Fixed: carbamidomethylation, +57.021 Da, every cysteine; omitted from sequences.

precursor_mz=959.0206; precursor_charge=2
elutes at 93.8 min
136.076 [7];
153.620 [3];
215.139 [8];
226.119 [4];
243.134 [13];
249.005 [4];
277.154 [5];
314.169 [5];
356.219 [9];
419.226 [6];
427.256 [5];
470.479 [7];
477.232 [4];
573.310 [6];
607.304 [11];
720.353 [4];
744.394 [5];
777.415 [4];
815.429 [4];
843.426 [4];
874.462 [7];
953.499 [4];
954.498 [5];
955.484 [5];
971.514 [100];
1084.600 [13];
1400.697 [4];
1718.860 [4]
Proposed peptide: ELLYAATAIPPGISTGNTK
Reliability: 90%
Molecular formula: C86H141N21O28
Calculated monoisotopic mass: 1916.0255 Da
Intensity explained: 77%
Bond coverage: 8 of 18
Residues whose order the peaks leave open: E1-L2, Y4-A8, G12-I13, S14-T15, G16-K19
Interpreted peaks: immonium Y (136.076); a2 (215.139); b2 (243.134); internal LY (277.154); b3 (356.219); y4 (419.226); y6 (607.304); b7-H2O (744.394); y8 (777.415); b8-H2O (815.429); y9 (874.462); y10-H2O (953.499); y10-NH3 (954.498); y10 (971.514); y11 (1084.600)

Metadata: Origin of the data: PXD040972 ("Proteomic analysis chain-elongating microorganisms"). Conditions of this sample: organism: Clostridium kluyveri-dominated enrichment culture; material: cell pellet; medium: mineral medium. Protein digestion was performed with trypsin. Mass spectrometer: Q Exactive. Fragmentation method: HCD.